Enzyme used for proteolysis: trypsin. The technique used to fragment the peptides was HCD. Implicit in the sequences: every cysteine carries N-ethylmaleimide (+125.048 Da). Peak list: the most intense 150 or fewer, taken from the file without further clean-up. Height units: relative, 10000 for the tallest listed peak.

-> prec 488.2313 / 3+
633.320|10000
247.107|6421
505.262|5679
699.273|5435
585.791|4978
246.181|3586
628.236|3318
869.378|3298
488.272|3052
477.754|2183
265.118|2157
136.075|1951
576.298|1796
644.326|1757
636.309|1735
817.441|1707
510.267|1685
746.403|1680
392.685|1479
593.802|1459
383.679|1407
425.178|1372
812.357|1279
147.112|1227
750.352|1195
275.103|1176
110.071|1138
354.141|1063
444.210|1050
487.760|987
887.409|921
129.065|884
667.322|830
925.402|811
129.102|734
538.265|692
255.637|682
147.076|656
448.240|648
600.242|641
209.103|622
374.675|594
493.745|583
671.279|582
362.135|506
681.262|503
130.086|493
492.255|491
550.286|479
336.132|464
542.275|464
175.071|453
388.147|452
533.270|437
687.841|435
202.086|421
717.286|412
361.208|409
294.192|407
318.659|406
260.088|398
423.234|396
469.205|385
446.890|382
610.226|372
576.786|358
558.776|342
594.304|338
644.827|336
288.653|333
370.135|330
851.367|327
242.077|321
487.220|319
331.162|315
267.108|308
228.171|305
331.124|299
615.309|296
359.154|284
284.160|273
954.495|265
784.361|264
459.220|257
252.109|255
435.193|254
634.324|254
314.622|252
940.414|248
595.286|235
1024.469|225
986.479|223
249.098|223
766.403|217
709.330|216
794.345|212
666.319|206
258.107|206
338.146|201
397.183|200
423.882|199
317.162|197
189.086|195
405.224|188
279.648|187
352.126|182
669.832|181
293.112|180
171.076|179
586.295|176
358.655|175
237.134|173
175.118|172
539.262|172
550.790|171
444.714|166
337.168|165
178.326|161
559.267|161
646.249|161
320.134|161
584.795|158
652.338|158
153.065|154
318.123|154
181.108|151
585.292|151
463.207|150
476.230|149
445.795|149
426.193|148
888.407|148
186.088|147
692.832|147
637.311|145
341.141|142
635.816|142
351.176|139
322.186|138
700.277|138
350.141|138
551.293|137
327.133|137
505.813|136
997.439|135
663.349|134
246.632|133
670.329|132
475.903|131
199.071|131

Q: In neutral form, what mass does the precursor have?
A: From (m/z − 1.00728) × 3 we get 1461.672 Da.

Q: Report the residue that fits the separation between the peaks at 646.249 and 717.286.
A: Gap of 71.037 observed, consistent with residue mass 71.037 for alanine (A).

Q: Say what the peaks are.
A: 147.112 = y1 +K, 246.181 = y2 +V, 361.208 = y3 +D, 181.108 = y3++, 448.240 = y4 +S, 505.262 = y5 +G, 576.298 = y6 +A, 288.653 = y6++, 633.320 = y7 +G, 317.162 = y7++, 746.403 = y8 +I, 817.441 = y9 +A, 954.495 = y10 +H, 477.754 = y10++, 542.275 = y11++ +E, 585.791 = y12++ +S, 667.322 = y13++ +Y, 293.112 = b2 +EY, 646.249 = b5 +SEH, 717.286 = b6 +A, 129.102 = y1-H2O, 130.086 = y1-NH3, 228.171 = y2-H2O, 559.267 = y6-NH3, 279.648 = y6-H2O++, 615.309 = y7-H2O, 533.270 = y11-H2O++, 576.786 = y12-H2O++, 275.103 = b2-H2O, 362.135 = b3-H2O, 628.236 = b5-H2O, 314.622 = b5-H2O++, 699.273 = b6-H2O, 350.141 = b6-H2O++, 812.357 = b7-H2O, 869.378 = b8-H2O, 435.193 = b8-H2O++, 940.414 = b9-H2O, 997.439 = b10-H2O, 265.118 = a2, 129.065 = int(GA), 186.088 = int(GAG), 209.103 = int(HA), 242.077 = int(GSD-H2O), 249.098 = int(EH-H2O), 260.088 = int(GSD), 267.108 = int(EH), 320.134 = int(EHA-H2O), 322.186 = int(HAI), 331.124 = int(AGSD), 336.132 = int(SEH-H2O), 338.146 = int(EHA), 354.141 = int(SEH), 359.154 = int(GSDV), 425.178 = int(SEHA), 110.071 = imm H, 136.075 = imm Y, 586.295 = y12++ isotope, 634.324 = y7 isotope, 700.277 = b6-H2O isotope

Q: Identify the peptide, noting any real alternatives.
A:
1. EYSEHAIGAGSDVK, probability 99%
Likely co-fragmented peptide: SSTSLVHNPNYSR, charge 3, m/z 487.91; its peaks: 175.071 = b2, 175.118 = y1, 636.309 = y5, 750.352 = y6, 887.409 = y7, 986.479 = y8